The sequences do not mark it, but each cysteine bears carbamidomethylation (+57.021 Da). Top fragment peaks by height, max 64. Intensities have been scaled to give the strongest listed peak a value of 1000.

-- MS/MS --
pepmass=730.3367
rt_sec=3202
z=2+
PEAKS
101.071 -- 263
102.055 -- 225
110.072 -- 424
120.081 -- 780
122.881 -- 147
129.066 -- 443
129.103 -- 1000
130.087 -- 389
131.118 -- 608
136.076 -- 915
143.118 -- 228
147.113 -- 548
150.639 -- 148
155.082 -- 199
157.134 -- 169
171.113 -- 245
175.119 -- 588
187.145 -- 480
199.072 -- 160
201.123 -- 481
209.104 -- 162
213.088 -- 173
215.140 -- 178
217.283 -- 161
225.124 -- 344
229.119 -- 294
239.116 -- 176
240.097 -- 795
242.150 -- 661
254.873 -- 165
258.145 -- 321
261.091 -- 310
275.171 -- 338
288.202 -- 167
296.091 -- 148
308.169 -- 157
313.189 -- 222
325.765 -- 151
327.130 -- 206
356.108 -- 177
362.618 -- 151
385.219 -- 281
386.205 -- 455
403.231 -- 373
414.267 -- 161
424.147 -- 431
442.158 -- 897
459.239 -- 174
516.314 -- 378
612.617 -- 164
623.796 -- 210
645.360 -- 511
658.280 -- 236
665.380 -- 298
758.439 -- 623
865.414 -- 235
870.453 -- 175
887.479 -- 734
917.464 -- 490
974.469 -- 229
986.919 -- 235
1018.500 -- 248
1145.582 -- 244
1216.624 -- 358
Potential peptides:
  [-17.0265]-QQSDMELEIQQK	strong
Formula: C60H98N16O24S
Calculated monoisotopic mass: 1458.6661 Da
Mass error: -4.9 ppm
Explained intensity: 41%
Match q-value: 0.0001
Peak labels: 129.103: y1-H2O | 442.158: b4 | 240.097: b2 | 887.479: y7 | 758.439: y6 | 147.113: y1 | 645.360: y5 | 386.205: y3-NH3 | 424.147: b4-H2O | 130.087: y1-NH3 | 516.314: y4 | 403.231: y3 | 275.171: y2 | 258.145: y2-NH3 | 385.219: y3-H2O | 101.071: immonium Q | 102.055: immonium E | 327.130: b3 | 870.453: y7-NH3

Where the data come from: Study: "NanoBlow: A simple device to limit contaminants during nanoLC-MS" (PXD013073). Material from Mus musculus was analysed. Protease used: trypsin. Instrument: Q Exactive; fragmentation: HCD.